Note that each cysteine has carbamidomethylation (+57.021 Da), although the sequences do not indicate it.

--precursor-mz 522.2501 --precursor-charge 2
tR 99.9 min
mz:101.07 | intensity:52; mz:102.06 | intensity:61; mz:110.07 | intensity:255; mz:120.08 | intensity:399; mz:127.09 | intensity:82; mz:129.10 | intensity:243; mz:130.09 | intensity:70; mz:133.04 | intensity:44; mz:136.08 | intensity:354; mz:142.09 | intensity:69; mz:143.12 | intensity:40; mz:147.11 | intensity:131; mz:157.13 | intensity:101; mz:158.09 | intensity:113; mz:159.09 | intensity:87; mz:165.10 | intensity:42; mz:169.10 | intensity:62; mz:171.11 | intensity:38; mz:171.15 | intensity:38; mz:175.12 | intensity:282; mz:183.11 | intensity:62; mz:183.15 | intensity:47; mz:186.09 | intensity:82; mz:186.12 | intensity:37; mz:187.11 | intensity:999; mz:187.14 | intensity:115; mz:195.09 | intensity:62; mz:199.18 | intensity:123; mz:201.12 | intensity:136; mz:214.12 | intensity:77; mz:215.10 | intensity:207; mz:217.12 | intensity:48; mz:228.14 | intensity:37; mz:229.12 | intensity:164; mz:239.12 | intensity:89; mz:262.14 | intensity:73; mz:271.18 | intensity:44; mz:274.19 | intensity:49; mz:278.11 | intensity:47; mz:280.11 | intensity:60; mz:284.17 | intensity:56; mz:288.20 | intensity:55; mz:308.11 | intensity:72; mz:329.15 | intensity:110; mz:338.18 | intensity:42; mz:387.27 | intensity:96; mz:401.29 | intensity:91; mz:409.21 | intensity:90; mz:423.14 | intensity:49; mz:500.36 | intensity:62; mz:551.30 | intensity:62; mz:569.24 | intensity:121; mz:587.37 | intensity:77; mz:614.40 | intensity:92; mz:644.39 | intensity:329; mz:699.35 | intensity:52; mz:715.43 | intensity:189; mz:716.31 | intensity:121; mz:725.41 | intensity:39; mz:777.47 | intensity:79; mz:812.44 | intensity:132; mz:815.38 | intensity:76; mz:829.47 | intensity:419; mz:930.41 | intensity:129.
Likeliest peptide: IDVFCFDK
Confidence: confident, 99%
Formula: C48H70N10O14S
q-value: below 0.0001
Taxon: Candida albicans
Observed mass: 1042.486 Da
Order taken from the database: none
Assignments: {"imm F": 120.08, "y1-H2O": 129.10, "y1-NH3": 130.09, "imm C(cam)": 133.04, "y1": 147.11, "a2": 201.12, "b2": 229.12, "y2": 262.14, "y3": 409.21, "y4": 569.24, "y5": 716.31, "y6": 815.38, "y7": 930.41}
Probably mixed in: DVNAGWLIR/2 at m/z 522.29, with y1 175.12, b2 215.10, y2 288.20, b3 329.15, y3 401.29, y4 587.37, y5 644.39, y6 715.43, y7 829.47

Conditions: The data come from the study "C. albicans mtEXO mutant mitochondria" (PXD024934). Taxonomy: Candida albicans. Conditions of this sample: material: isolated mitochondria; extract: FASP trypsin digest. Proteins were subjected to digestion with trypsin. Recorded with HCD fragmentation (instrument: LTQ Orbitrap Elite).